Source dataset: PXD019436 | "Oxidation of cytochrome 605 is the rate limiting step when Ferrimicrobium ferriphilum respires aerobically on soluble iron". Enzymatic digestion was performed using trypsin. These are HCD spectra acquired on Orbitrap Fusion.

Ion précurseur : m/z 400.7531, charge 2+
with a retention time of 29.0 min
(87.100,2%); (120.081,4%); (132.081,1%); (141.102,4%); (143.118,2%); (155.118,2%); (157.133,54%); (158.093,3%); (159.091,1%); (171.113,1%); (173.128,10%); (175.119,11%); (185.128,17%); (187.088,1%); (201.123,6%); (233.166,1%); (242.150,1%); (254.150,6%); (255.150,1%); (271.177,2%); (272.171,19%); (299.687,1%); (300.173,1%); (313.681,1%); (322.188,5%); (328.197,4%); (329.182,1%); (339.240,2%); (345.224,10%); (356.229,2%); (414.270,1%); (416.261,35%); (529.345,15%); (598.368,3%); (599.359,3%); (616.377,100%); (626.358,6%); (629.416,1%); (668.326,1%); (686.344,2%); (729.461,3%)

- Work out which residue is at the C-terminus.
  It is arginine (R).

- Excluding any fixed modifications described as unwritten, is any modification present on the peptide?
  No, there is none to report.

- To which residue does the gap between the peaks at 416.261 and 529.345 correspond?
  The gap equals 113.084 and corresponds to leucine or isoleucine (L/I), which has a residue mass of 113.084.

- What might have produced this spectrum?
  1) ALSLAGLR (confidence 0.99)

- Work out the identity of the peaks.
    175.12 y1
  345.22 y3
  416.26 y4
  529.35 y5
  616.38 y6
  729.46 y7
  185.13 b2
  158.09 y1-NH3
  271.18 y2-NH3
  328.20 y3-NH3
  598.37 y6-H2O
  299.69 y6-H2O++
  356.23 y7-H2O++
  254.15 b3-H2O
  157.13 a2
  143.12 internal GL-CO
  171.11 internal GL
  173.13 internal LS-CO
  201.12 internal LS
  242.15 internal LAG
  329.18 internal SLAG

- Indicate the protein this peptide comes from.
  Histidinol-phosphate aminotransferase (hisC, A0A0D8FSM4), residues 205 to 212.

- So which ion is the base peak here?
  It is y6 at m/z 616.377: the last 6 residues (SLAGLR), charge 1+.

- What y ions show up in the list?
  y1, y3, y4, y5, y6 and y7.

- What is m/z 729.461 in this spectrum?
  At m/z 729.461: y7, corresponding to the last 7 residues (LSLAGLR), charge 1+.